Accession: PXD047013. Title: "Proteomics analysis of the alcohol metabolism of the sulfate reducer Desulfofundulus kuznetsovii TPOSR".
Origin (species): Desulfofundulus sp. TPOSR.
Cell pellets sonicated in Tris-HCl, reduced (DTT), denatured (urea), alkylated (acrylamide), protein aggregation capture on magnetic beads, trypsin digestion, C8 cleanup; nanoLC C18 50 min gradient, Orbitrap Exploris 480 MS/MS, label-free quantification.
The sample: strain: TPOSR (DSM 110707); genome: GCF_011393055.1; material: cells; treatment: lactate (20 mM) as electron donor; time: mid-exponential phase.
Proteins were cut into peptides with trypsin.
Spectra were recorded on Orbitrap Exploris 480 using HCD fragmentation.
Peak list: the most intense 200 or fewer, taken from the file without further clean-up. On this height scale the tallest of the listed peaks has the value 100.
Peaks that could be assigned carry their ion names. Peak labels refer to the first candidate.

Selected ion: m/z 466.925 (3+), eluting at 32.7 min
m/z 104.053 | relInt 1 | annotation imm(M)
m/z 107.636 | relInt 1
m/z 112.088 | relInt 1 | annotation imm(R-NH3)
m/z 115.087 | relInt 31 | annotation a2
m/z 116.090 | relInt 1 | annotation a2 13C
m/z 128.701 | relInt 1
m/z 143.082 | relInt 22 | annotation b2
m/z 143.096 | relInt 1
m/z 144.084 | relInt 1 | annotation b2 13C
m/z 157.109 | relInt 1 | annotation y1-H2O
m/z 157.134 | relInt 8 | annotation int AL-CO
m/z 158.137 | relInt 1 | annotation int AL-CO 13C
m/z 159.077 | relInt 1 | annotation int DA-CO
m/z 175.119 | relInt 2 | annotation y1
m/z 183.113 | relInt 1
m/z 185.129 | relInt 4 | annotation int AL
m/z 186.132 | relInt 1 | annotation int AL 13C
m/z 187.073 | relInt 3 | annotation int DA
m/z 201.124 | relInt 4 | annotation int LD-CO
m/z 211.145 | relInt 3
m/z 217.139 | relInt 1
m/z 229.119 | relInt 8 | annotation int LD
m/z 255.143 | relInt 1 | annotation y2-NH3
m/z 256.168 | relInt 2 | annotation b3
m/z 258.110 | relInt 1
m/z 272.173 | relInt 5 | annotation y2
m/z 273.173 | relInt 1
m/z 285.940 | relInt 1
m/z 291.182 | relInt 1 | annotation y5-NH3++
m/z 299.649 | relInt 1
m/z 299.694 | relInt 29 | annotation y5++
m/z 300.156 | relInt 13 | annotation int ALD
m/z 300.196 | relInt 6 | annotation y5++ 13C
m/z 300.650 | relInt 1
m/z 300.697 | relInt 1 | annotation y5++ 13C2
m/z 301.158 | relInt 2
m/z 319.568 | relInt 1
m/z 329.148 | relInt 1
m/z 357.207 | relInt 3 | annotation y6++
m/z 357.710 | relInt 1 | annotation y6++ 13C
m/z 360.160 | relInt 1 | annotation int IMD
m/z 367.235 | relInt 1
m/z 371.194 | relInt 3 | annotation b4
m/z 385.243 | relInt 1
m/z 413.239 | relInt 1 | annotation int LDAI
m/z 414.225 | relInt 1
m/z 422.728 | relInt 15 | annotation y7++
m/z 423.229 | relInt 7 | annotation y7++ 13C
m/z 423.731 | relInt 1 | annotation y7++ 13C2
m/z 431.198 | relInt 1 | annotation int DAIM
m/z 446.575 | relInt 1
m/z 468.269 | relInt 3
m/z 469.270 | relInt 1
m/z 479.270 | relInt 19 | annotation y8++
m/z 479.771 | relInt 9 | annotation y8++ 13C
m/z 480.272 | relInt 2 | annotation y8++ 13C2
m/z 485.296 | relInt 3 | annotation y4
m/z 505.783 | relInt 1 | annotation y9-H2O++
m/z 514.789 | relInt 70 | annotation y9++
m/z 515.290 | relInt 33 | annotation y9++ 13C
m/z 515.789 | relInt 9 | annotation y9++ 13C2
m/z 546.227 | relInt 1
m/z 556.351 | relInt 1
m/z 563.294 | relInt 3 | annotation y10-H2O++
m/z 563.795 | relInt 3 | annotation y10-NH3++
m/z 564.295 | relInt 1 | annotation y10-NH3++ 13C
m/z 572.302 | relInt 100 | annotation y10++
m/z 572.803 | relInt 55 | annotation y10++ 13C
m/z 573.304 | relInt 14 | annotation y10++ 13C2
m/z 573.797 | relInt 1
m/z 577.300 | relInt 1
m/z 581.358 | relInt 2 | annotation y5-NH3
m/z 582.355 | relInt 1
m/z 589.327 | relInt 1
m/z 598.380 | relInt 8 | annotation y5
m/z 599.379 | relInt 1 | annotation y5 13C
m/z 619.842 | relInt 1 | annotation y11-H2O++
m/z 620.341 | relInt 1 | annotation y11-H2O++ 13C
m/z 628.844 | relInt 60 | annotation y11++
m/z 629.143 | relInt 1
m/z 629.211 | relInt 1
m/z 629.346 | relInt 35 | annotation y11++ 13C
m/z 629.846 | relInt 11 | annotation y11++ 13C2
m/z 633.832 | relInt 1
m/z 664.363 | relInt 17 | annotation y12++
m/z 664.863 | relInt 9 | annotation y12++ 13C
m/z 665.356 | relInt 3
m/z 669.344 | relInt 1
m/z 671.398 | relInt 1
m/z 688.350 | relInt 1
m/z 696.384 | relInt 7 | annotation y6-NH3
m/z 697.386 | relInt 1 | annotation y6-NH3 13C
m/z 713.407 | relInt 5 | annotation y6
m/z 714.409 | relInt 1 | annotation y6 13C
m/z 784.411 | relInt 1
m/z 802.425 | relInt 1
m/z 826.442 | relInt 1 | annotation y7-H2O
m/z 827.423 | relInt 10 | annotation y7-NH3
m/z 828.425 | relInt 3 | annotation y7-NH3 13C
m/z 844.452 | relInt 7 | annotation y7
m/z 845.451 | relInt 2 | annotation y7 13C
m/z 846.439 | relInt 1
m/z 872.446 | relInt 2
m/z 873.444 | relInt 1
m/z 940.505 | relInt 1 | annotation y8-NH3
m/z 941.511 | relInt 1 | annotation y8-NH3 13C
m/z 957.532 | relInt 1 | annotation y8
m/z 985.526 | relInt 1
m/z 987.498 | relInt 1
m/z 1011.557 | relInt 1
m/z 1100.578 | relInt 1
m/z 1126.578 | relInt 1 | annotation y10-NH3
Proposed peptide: AALDAIMDLGRPR
Chance of being right: 99%
Runners-up: nothing close
Theoretical neutral mass: 1397.7449 Da
Matched intensity: 94%
Bond coverage: 11 of 12